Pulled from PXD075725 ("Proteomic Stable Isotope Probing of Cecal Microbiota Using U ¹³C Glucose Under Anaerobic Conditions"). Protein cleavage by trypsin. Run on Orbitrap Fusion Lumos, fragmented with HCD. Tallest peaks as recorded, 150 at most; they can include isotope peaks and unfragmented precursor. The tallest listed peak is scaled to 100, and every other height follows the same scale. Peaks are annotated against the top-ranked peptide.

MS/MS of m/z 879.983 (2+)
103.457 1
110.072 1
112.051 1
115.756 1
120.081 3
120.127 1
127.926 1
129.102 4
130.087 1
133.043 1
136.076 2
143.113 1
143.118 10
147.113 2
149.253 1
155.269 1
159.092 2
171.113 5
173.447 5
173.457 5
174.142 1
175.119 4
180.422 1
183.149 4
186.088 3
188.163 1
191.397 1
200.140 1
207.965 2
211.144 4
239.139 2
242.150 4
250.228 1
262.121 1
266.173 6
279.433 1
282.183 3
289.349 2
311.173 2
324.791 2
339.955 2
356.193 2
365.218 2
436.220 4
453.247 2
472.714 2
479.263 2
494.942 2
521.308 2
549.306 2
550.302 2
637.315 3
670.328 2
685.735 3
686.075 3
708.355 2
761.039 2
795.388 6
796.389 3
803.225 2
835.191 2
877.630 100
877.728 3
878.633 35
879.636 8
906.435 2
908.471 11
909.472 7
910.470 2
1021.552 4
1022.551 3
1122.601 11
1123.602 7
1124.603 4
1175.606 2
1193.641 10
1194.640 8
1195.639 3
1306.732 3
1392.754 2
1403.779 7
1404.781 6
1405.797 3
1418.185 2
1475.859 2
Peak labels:
143.118  a2+
171.113  b2+
175.119  y1+
242.150  b3+
282.183  int. PIA
356.193  b4+
436.220  b5-NH3+
453.247  b5+
549.306  b6-NH3+
637.315  y5+
708.355  y6+
795.388  y7+
796.389  y7+ isotope
908.471  y8+
909.472  y8+ isotope
910.470  y8+ 2nd isotope
1021.552  y9+
1022.551  y9+ isotope
1122.601  y10+
1123.602  y10+ isotope
1124.603  y10+ 2nd isotope
1193.641  y11+
1194.640  y11+ isotope
1195.639  y11+ 2nd isotope
1306.732  y12+
1403.779  y13+
1404.781  y13+ isotope
Rank 1: GIANPIATILSAAM(+15.99)MLR, probability 50%; GIANPIATILSAAMM(+15.99)LR, probability 45%